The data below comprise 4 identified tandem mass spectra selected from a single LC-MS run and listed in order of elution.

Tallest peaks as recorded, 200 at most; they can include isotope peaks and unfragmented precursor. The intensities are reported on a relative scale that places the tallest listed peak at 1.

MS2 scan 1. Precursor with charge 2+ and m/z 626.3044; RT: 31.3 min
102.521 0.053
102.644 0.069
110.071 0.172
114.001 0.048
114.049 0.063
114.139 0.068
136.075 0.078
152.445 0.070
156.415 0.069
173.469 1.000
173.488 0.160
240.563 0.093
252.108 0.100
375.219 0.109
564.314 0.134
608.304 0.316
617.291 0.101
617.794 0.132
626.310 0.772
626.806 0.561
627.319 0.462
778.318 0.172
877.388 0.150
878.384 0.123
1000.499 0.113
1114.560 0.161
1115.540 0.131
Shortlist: {"HNTDFYVIDK": "fairly high"}
Precursor mass error: +0.9 ppm
Matched intensity: 26%
Taxon: Schizosaccharomyces japonicus
Measured neutral mass: 1250.594 Da
Peak annotations: 375.219: y3, 1000.499: y8, 1114.560: y9, 252.108: b2, 778.318: b6, 877.388: b7, 617.291: prec-H2O^2, 617.794: prec-NH3^2, 110.071: Imm-H, 136.075: Imm-Y, 878.384: b7 M+1

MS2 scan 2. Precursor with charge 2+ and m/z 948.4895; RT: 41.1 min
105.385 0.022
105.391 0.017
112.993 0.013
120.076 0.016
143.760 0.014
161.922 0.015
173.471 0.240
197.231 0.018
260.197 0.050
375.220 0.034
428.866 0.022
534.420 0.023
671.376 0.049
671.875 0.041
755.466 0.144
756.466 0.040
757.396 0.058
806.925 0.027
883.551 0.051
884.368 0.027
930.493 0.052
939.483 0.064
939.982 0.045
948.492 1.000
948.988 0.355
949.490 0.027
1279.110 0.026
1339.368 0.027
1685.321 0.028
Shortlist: {"[-17.0265]-QATVGDNNTEKPGLLDLK": "fairly high"}
Precursor mass error: +0.4 ppm
Matched intensity: 79%
Taxon: Schizosaccharomyces japonicus
Measured neutral mass: 1894.964 Da
Peak annotations: 260.197: y2, 375.220: y3, 755.466: y7, 883.551: y8, 671.376: y12^2, 757.396: y14^2, 806.925: y15^2, 884.368: b9, 939.483: prec-H2O^2, 948.492: prec^2, 671.875: y12^2 M+1, 756.466: y7 M+1, 939.982: prec-H2O^2 M+1, 948.988: prec^2 M+1, 949.490: prec^2 M+2

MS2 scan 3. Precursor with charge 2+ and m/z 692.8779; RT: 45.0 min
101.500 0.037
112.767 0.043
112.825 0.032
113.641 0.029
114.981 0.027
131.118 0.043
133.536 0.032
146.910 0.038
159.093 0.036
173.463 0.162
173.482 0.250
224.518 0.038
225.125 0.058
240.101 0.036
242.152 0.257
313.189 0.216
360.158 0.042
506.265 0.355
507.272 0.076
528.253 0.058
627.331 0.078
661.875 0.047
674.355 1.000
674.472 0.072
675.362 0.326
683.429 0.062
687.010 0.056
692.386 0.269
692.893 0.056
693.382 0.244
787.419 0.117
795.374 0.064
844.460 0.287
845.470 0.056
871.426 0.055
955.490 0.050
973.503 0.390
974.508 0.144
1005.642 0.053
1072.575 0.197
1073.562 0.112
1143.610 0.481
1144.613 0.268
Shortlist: {"LQAVEGIPAPFDK": "high"}
Precursor mass error: +1.0 ppm
Matched intensity: 67%
Measured neutral mass: 1383.741 Da
Peak annotations: 506.265: y4, 674.355: y6, 844.460: y8, 973.503: y9, 1072.575: y10, 1143.610: y11, 242.152: b2, 313.189: b3, 955.490: y9-H2O, 627.331: y12-H2O^2, 225.125: b2-NH3, 360.158: int(PFD), 507.272: y4 M+1, 675.362: y6 M+1, 845.470: y8 M+1, 974.508: y9 M+1, 1144.613: y11 M+1

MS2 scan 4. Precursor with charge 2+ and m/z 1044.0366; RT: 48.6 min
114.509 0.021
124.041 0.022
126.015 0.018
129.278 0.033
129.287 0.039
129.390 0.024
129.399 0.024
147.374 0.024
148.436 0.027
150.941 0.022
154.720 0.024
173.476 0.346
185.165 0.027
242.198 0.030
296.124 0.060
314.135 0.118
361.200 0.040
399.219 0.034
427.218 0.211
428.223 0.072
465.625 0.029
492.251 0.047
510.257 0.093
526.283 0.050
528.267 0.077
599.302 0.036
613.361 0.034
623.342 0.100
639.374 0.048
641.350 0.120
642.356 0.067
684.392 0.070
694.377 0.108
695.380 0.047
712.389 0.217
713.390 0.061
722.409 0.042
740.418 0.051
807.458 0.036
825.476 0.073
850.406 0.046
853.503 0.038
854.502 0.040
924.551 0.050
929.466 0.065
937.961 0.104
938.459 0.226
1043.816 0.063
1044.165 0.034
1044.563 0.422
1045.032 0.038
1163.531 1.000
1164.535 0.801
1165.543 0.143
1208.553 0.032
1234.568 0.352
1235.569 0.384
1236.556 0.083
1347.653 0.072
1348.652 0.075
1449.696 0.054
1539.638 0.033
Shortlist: {"LVPSEITLAPSESTATEWR": "fairly high"}
Precursor mass error: +0.2 ppm
Matched intensity: 63%
Taxon: Schizosaccharomyces japonicus
Measured neutral mass: 2086.059 Da
Peak annotations: 361.200: y2, 850.406: y7, 1163.531: y10, 1234.568: y11, 1347.653: y12, 937.961: y17^2, 526.283: b5, 639.374: b6, 740.418: b7, 853.503: b8, 722.409: b7-H2O, 185.165: a2, 296.124: int(PSE-H2O), 314.135: int(PSE), 427.218: int(PSEI), 528.267: int(PSEIT), 641.350: int(PSEITL), 428.223: int(PSEI) M+1, 642.356: int(PSEITL) M+1, 854.502: b8 M+1, 938.459: y17^2 M+1, 1164.535: y10 M+1, 1165.543: y10 M+2, 1235.569: y11 M+1, 1348.652: y12 M+1

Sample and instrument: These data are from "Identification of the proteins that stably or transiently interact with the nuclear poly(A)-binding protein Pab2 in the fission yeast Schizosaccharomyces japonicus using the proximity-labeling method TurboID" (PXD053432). The sample was taken from Schizosaccharomyces japonicus. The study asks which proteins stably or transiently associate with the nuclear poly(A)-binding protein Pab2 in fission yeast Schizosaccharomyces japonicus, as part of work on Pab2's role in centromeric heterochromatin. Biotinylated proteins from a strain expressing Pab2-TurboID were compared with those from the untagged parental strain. Sample details: material: vegetative cells; genotype: parental strain (untagged); treatment: no bait (parental control); extract: streptavidin enrichment of biotinylated proteins. Protease: trypsin. Acquisition details: instrument Orbitrap Fusion, fragmentation HCD.